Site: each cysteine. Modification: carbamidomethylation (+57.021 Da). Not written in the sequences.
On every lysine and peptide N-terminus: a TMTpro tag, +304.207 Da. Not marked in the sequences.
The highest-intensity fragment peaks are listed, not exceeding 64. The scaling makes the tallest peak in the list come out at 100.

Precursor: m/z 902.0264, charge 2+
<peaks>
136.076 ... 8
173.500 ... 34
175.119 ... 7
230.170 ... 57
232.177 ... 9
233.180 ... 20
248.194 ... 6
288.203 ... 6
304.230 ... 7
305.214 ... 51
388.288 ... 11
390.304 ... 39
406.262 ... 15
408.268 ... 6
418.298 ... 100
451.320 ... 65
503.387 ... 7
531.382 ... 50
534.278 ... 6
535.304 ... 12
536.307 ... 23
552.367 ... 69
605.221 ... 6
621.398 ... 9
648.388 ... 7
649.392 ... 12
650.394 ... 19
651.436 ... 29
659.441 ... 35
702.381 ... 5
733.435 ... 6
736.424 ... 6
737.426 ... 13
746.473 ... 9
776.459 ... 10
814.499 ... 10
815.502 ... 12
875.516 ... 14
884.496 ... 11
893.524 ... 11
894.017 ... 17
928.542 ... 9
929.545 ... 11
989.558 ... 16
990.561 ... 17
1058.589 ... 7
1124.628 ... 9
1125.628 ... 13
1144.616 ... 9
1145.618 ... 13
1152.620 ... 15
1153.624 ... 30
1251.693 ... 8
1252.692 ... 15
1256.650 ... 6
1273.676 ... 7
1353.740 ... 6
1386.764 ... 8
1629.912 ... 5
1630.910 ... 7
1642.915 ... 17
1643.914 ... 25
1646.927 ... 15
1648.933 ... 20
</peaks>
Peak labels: 451.320 y1+ +K, 552.367 y2+ +T, 651.436 y3+ +V, 814.499 y4+ +Y, 928.542 y5+ +N, 1144.616 y7+ +SE, 418.298 b1+ +L, 531.382 b2+ +L, 659.441 b3+ +Q, 746.473 b4+ +S, 875.516 b5+ +E, 989.558 b6+ +N, 1152.620 b7+ +Y, 1251.693 b8+ +V, 390.304 a1+, 503.387 a2+, 1124.628 a7+, 136.076 Imm-Y, 305.214 whole tag, 990.561 b6+ M+1
Peptide: LLQSENYVTK
Conf.: 99%
Modified residues: only the fixed ones | Theoretical neutral mass: 1802.0435 Da | Precursor mass error: -2.9 ppm | Share of listed intensity explained: 50% | Measured neutral mass: 1802.038 Da

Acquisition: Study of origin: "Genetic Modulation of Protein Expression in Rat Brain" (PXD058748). Biological source: Rattus norvegicus. The proteins had been digested by trypsin. MS2 spectra: HCD, acquired on Orbitrap Fusion.